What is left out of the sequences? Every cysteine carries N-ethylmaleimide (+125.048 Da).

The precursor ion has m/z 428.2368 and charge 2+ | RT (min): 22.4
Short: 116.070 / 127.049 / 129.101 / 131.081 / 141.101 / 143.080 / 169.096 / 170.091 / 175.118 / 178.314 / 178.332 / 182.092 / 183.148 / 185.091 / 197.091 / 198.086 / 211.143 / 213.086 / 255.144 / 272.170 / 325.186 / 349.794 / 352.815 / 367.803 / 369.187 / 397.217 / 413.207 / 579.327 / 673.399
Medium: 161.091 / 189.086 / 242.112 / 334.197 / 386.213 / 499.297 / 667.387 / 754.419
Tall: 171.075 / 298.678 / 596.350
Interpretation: TSAPLNPR
How sure: 0.99
Other candidates: none found
Mods: none
Formula: C36H62N12O12
Monoisotopic mass: 854.4610 Da
Precursor error: -2.3 ppm
Matched intensity: 88%
Bonds covered: 7 of 7
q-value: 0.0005
Observed mass: 854.459 Da
Residues the ladder does not order: none
Fragment ions: internal AP-28 = 141.101 | a2 = 161.091 | internal AP = 169.096 | b2-18 = 171.075 | y1 = 175.118 | internal PL-28 = 183.148 | b2 = 189.086 | internal PL = 211.143 | b3-18 = 242.112 | y2-17 = 255.144 | y2 = 272.170 | y5(2+) = 298.678 | internal PLN = 325.186 | y6(2+) = 334.197 | y3-17 = 369.187 | y3 = 386.213 | y4 = 499.297 | y5-17 = 579.327 | y5 = 596.350 | y6 = 667.387 | y7 = 754.419

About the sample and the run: The study's record names Yarrowia lipolytica and Rhodotorula toruloides. Recorded for this sample: strain: IFO0880; material: cells; method: label-free data-dependent acquisition, Orbitrap Fusion Lumos. Enzyme: trypsin. Fragmented using HCD.